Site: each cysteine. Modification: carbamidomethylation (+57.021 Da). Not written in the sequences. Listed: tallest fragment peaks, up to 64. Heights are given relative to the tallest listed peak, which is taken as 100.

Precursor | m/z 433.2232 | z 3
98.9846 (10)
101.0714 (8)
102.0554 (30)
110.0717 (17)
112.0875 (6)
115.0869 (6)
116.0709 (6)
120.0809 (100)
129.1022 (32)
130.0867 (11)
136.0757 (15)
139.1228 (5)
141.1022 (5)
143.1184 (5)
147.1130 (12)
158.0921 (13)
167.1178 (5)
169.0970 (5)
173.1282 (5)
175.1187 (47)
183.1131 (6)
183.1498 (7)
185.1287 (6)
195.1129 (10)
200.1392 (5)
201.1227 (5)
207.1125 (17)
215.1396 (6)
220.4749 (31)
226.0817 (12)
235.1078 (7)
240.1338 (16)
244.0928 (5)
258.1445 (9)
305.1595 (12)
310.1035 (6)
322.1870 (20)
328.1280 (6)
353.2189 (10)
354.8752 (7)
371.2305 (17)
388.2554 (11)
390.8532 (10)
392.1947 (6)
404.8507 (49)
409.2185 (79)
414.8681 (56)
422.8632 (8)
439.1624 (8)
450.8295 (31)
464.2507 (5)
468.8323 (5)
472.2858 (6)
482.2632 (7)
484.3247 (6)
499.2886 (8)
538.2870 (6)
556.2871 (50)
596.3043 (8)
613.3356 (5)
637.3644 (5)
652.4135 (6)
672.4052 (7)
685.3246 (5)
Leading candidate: KEIQNEFSFR (confident, 99%)
PTMs: none | Formula: C58H88N16O18 | Theoretical neutral mass: 1296.6463 Da | Error: +1.2 ppm | Backbone bonds with an ion: 8 of 9 | From protein: Exported protein 3 (PF3D7_1024800, Q8IJF6) | Protein positions: 441-450 | Order not shown by the fragments: K1-E2
Matched peaks: y1 +R = 175.1187, y2 +F = 322.1870, y3 +S = 409.2185, y4 +F = 556.2871, y5 +E = 685.3246, b2 +KE = 258.1445, b3 +I = 371.2305, b4 +Q = 499.2886, b5 +N = 613.3356, y1-NH3 = 158.0921, y2-NH3 = 305.1595, y3-NH3 = 392.1947, b2-H2O = 240.1338, b3-H2O = 353.2189, b4-NH3 = 482.2632, b5-NH3 = 596.3043, internal FS-CO = 207.1125, internal NE-H2O = 226.0817, internal FS = 235.1078, internal NE = 244.0928, immonium Q = 101.0714, immonium E = 102.0554, immonium R-NH3 = 112.0875, immonium F = 120.0809

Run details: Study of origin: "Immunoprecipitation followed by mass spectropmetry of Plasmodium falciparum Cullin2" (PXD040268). Organism of origin: Plasmodium falciparum 3D7. Recorded for this sample: material: asexual blood-stage parasites (saponin-isolated); genotype: PfCullin-2-cDDHA knock-in (HA-tagged); treatment: bait PfCullin-2-HA; extract: anti-HA immunoprecipitate. The protein sample was treated with trypsin for digestion. Mass spectrometer Q Exactive HF, fragmentation HCD.